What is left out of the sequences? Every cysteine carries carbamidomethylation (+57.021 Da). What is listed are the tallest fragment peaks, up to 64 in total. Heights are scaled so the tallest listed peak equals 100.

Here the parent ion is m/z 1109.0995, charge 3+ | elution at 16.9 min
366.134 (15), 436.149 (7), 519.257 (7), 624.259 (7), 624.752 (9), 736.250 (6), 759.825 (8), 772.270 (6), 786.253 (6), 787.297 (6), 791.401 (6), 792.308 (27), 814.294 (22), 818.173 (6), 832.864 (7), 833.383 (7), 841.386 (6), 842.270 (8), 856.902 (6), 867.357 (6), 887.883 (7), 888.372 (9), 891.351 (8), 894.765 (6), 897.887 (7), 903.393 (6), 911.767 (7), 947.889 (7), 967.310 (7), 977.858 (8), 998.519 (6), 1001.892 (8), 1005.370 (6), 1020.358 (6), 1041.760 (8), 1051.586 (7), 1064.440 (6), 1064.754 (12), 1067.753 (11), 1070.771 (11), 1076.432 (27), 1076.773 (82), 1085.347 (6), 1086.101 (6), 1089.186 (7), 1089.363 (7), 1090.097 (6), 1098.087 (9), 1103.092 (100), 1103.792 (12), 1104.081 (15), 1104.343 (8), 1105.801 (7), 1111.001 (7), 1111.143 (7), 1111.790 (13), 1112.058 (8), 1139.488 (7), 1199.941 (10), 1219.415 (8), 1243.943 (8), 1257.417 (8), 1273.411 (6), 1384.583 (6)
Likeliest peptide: ERS(ph)PEGPREEEAAGGEEES(ph)PDSSPHGEASR, long shot, 25% or ERS(ph)PEGPREEEAAGGEEESPDSS(ph)PHGEASR, long shot, 15%
Precursor neutral mass: 3324.277 Da
Matched peaks under the best match: p-H2O(3+) 1103.092, p-H3PO4(3+)+i 1076.773, p-H3PO4(3+) 1076.432, b21(2+) 1199.941, b13(2+) 759.825, b18-NH3(2+) 1001.892, b10(2+) 624.259, y11 1139.488, y5 519.257

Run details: Origin (species): Homo sapiens. Proteolytic enzyme: trypsin. The instrument used was autoflex.